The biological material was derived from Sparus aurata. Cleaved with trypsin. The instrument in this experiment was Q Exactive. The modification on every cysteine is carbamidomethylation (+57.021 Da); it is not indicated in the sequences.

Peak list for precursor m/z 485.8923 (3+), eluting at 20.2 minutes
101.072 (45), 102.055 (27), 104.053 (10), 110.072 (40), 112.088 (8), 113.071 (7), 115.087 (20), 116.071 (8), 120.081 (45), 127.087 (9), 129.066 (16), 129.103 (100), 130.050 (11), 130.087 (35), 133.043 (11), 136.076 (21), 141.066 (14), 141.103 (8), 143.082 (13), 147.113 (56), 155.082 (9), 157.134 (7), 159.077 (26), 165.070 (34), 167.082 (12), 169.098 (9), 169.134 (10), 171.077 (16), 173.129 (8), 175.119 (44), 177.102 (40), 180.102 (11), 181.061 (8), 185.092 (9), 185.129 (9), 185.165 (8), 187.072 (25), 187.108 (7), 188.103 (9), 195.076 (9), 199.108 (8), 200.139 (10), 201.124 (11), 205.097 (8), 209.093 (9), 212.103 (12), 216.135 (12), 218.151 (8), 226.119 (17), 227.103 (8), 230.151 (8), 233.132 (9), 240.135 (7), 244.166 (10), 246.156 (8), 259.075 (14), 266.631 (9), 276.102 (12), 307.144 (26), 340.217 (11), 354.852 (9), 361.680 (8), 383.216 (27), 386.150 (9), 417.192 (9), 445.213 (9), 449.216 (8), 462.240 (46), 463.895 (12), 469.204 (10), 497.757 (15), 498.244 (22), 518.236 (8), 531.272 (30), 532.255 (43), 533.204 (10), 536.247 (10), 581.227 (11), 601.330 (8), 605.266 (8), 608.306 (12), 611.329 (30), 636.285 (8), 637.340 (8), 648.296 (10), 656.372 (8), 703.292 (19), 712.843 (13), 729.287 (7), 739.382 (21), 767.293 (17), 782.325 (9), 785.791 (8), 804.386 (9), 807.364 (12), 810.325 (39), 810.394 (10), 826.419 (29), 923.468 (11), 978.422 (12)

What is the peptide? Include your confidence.
M(ox)QADAPSQLDHAR
Reliability: confident

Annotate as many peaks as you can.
{"immonium Q": 101.072, "immonium M": 104.053, "immonium H": 110.072, "immonium R-17": 112.088, "y1": 175.119, "b2-64": 212.103, "y2": 246.156, "b2-17": 259.075, "b2": 276.102, "y6-17(2+)": 361.680, "y3": 383.216, "y8(2+)": 462.240, "b5-64": 469.204, "y9(2+)": 497.757, "y4": 498.244, "b5": 533.204, "y5": 611.329, "y6": 739.382, "y7": 826.419, "y8": 923.468}

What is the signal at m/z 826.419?
For m/z 826.419, the assignment is y7: the last 7 residues (SQLDHAR), charge 1+.

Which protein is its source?
Apolipoprotein A-I (apoa1, O42175), residues 21 to 33 (shared; other genes: 1).

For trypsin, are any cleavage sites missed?
Zero missed sites.

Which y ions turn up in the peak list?
y1, y2, y3, y4, y5, y6, y7, y8 and y9.